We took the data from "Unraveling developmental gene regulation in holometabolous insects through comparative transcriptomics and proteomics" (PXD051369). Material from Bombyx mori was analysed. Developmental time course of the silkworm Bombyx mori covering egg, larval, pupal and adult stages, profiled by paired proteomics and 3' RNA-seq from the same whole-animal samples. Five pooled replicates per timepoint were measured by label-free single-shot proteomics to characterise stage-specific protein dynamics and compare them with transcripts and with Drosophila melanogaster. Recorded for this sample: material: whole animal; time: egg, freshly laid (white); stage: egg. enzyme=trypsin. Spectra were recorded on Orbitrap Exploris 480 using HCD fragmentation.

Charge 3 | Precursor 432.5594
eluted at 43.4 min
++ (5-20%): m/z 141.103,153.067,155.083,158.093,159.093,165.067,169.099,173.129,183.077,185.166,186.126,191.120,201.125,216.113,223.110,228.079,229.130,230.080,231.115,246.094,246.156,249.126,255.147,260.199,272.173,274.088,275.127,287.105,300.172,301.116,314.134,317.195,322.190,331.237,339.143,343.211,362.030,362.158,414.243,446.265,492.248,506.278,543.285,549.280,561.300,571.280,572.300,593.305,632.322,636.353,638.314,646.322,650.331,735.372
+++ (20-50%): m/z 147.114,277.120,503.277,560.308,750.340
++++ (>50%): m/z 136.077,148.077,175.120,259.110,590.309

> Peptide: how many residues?
12 residues.

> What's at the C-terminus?
Arginine, R.

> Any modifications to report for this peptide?
No modifications to list.

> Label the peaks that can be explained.
175.120 → y1 +R
272.173 → y2 +P
343.211 → y3 +A
506.278 → y4 +Y
593.305 → y5 +S
650.331 → y6 +G
339.143 → b3 +NSH
549.280 → b5 +PL
158.093 → y1-NH3
255.147 → y2-NH3
632.322 → y6-H2O
136.077 → immonium Y

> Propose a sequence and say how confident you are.
* NSHPLPGSYAPR (confidence 0.90)

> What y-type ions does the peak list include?
y1, y2, y3, y4, y5 and y6.

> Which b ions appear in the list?
b3 and b5.